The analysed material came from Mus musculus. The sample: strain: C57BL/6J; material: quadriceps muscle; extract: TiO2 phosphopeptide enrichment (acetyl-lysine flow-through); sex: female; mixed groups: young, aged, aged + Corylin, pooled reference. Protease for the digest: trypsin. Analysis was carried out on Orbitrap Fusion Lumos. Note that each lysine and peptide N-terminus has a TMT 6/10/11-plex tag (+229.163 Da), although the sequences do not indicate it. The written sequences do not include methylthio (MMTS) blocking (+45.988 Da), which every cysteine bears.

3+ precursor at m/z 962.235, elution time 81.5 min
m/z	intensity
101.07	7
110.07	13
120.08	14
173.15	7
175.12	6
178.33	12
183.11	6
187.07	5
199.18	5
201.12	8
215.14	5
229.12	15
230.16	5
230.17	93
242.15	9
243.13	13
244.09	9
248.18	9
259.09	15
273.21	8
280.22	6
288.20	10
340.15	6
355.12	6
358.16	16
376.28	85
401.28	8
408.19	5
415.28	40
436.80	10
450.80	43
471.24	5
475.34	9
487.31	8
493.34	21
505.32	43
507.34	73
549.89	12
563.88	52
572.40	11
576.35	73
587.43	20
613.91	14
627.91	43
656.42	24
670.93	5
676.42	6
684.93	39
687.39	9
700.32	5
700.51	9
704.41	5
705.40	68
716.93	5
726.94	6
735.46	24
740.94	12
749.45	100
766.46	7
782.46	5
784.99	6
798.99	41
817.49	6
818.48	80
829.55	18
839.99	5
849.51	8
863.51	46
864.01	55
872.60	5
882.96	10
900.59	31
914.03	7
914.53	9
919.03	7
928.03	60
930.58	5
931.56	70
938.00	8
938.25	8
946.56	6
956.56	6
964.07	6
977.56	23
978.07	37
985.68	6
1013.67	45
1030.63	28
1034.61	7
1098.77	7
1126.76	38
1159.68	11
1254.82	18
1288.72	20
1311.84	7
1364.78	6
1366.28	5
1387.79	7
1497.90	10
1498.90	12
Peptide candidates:
1. KLEALLQGGEVEEVILQ(+0.98)AEK - 0.99
Formula: C121[13C]12H225N26[15N]3O40 | Theoretical neutral mass: 2883.6777 Da | Matched intensity: 82% | Cleavages seen: 19 of 19 | Taxon: Mus musculus | Observed mass: 2883.683 Da
Fragment matches: b(10)++ at 749.45 | intact tag at 230.17 | y(1)+ at 376.28 | y(5)+ at 818.48 | b(5)++ at 507.34 | y(3)+ at 576.35 | y(6)+ at 931.56 | y(4)+ at 705.40 | b(13)++ at 928.03 | b(12)++ isotope at 864.01 | b(6)++ at 563.88 | b(12)++ at 863.51 | b(5)+ at 1013.67 | y(2)+ at 505.32 | b(7)++ at 627.91 | b(4)++ at 450.80 | b(11)++ at 798.99 | b(3)++ at 415.28 | b(9)++ at 684.93 | b(6)+ at 1126.76 | b(14)++ isotope at 978.07 | b(4)+ at 900.59 | y(7)+ at 1030.63 | b(8)++ at 656.42 | b(14)++ at 977.56 | y(9)+ at 1288.72 | b(1)+ at 587.43 | b(3)+ at 829.55 | b(7)+ at 1254.82 | int(EVE) at 358.16 | int(EE) at 259.09 | int(EV) at 229.12 | int(LE) at 243.13 | b(10)-NH3++ at 740.94 | b(10)+ isotope at 1498.90 | y(8)+ at 1159.68 | b(10)+ at 1497.90 | y(6)-NH3+ at 914.53 | int(LQ) at 242.15 | int(GGE) at 244.09 | y(4)-H2O+ at 687.39 | b(2)+ at 700.51 | y(2)-H2O+ at 487.31 | int(EV-CO) at 201.12 | b(13)-H2O++ at 919.03 | immonium Q at 101.07 | a(6)+ at 1098.77 | b(8)+ at 1311.84 | y(10)+ at 1387.79 | int(EVE-H2O) at 340.15 | precursor-NH3+++ at 956.56 | b(9)-NH3++ at 676.42 | a(5)+ at 985.68 | int(LE-CO) at 215.14 | int(EEVI) at 471.24 | a(4)+ at 872.60 | int(GE) at 187.07